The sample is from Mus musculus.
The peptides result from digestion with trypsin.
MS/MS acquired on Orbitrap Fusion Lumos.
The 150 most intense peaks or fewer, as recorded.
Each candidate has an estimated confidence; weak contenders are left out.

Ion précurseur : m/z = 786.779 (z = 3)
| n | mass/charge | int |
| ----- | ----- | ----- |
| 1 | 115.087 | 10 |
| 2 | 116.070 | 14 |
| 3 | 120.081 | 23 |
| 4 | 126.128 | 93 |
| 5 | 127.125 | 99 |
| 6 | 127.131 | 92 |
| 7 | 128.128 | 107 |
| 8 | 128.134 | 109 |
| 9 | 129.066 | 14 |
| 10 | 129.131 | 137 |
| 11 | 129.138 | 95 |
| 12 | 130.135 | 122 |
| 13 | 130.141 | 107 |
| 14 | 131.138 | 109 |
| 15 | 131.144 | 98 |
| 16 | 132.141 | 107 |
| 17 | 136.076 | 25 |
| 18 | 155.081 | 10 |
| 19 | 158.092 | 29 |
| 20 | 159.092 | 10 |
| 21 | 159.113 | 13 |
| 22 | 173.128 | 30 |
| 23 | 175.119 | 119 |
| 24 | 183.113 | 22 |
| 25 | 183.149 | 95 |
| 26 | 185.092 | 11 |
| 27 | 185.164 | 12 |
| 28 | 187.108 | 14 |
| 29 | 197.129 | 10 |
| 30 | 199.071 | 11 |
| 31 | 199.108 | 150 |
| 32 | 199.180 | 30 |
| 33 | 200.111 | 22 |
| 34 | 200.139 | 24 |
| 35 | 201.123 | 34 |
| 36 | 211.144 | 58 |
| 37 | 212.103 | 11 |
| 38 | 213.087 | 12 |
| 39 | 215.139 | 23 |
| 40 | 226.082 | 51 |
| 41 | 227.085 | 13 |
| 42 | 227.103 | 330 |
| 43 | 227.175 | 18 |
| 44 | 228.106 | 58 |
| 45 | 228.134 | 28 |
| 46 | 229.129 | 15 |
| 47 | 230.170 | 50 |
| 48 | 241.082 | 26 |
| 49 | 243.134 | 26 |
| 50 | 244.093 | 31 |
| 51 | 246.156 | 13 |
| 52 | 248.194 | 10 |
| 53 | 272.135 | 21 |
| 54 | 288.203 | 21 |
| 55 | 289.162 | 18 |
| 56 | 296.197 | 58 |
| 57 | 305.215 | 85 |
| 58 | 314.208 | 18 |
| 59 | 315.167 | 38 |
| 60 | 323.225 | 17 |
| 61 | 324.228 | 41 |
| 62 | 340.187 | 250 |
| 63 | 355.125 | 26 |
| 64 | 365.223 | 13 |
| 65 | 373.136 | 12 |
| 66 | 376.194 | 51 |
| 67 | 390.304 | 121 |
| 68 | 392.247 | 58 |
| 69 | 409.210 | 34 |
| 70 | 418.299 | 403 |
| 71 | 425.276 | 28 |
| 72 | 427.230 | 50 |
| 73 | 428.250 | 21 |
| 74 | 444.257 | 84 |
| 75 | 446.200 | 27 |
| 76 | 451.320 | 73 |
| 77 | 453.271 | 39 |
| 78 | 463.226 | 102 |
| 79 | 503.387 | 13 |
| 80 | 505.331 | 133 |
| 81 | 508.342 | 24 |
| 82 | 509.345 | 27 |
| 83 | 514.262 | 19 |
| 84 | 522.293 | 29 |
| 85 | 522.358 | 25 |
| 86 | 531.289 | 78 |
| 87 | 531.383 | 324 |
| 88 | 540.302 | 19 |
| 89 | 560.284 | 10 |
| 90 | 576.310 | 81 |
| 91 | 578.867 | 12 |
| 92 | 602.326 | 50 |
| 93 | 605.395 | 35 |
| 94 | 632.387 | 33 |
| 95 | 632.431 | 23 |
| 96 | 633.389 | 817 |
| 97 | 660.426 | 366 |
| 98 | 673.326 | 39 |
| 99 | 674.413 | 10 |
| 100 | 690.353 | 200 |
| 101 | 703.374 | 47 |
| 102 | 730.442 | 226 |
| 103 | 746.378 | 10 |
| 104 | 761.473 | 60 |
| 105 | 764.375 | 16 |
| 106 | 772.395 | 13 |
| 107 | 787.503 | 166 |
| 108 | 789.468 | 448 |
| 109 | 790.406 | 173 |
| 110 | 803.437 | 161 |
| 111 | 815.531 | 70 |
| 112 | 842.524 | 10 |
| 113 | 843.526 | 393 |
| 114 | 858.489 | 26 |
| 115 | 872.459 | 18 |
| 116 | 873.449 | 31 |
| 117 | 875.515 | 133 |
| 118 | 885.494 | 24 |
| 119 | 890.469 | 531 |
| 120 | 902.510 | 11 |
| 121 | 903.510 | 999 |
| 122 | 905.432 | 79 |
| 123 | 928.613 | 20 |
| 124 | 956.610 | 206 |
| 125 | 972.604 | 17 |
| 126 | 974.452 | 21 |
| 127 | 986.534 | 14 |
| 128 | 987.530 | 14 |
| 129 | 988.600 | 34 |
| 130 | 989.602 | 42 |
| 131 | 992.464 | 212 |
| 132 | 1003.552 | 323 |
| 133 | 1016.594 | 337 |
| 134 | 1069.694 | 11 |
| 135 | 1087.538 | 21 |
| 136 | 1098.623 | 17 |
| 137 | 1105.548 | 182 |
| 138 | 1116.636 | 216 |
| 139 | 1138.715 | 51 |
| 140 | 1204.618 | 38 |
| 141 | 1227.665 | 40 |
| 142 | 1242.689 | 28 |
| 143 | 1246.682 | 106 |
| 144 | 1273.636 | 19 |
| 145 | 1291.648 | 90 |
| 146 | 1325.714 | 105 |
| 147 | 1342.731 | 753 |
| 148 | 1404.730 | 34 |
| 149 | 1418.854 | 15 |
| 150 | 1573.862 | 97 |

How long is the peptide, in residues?
Peptide length = 18 residues.

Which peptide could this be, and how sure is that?
[+304.2071]-IIEENIPELLSLNLSSNR
Est. probability: 99%

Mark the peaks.
reporter = 126.128, reporter = 127.125, reporter = 127.131, reporter = 128.128, reporter = 128.134, reporter = 129.131, reporter = 129.138, reporter = 130.135, reporter = 130.141, reporter = 131.138, reporter = 131.144, reporter = 132.141, y(1)-NH3 = 158.092, int(LS-CO) = 173.128, y(1) = 175.119, int(LS-H2O) = 183.113, int(IP-CO) = 183.149, int(PE-CO) = 199.108, int(LL-CO) = 199.180, int(PE-CO) iso1 = 200.111, int(NI-CO) = 200.139, int(LS) = 201.123, int(IP) = 211.144, int(IE-CO) = 215.139, int(EN-H2O) = 226.082, int(EN-H2O) iso1 = 227.085, int(PE) = 227.103, int(LL) = 227.175, int(PE) iso1 = 228.106, int(NI) = 228.134, int(IE) = 243.134, int(EN) = 244.093, y(2)-NH3 = 272.135, y(2) = 289.162, int(LLS-H2O) = 296.197, intact tag = 305.215, int(LLS) = 314.208, int(SLN) = 315.167, int(IPE) = 340.187, int(EEN-H2O) = 355.125, int(EEN) = 373.136, y(3) = 376.194, a(1) = 390.304, b(1) = 418.299, int(LSLN) = 428.250, y(4)-NH3 = 446.200, int(IPEL) = 453.271, y(4) = 463.226, a(2) = 503.387, b(2) = 531.383, int(PELLS) = 540.302, y(5) = 576.310, a(3) = 632.431, b(3) = 660.426, y(6)-NH3 = 673.326, y(6) = 690.353, a(4) = 761.473, b(4) = 789.468, y(7) = 803.437, y(8)-H2O = 872.459, y(8)-NH3 = 873.449, a(5) = 875.515, b(5)-H2O = 885.494, y(8) = 890.469, b(5) = 903.510, y(9)-NH3 = 986.534, y(9)-NH3 iso1 = 987.530, a(6) = 988.600, a(6) iso1 = 989.602, y(9) = 1003.552, b(6) = 1016.594, y(10)-H2O = 1098.623, y(10) = 1116.636, y(11)-H2O = 1227.665, b(8) = 1242.689, y(12)-NH3 = 1325.714, y(12) = 1342.731

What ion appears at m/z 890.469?
The identity of the m/z 890.469 peak is y(8): the last 8 residues (SLNLSSNR), charge 1+.